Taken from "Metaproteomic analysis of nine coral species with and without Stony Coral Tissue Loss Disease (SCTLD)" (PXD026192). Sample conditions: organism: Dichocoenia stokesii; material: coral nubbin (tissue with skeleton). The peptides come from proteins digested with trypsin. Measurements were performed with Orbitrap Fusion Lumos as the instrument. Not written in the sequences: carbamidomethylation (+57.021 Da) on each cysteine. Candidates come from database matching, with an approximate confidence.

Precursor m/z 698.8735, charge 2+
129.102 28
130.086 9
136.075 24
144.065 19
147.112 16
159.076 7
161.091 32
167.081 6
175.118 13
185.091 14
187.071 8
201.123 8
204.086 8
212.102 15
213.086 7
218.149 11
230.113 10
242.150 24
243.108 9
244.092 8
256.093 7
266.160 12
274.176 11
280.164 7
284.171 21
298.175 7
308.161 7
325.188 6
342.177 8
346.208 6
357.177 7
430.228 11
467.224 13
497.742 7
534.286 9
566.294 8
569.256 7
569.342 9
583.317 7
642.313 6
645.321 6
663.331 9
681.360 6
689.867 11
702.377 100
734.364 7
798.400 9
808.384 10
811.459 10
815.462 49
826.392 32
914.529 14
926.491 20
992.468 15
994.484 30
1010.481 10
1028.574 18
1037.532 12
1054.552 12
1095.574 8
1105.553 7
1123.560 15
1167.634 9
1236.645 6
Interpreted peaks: y1 +K 147.112; y2 +H 284.171; y5 +ATI 569.342; y7 +LE 811.459; y8 +D 926.491; y9 +Q 1054.552; y10 +I 1167.634; b2 +QT 230.113; y1-H2O 129.102; y1-NH3 130.086; y2-H2O 266.160; y9-NH3 1037.532; b2-H2O 212.102; b2-NH3 213.086; b3-H2O 325.188; b5-NH3 569.256; b6-H2O 681.360; b10-H2O 1095.574; prec-H2O 2+ 689.867; internal-IQD 357.177
Shortlist:
1. QTIQDLEATIHK | 99%
Mods: none | Chemical formula: C60H101N17O21 | Matched intensity: 27% | Measured neutral mass: 1395.732 Da | Order not shown by the fragments: Q1-T2, L6-E7, A8-I10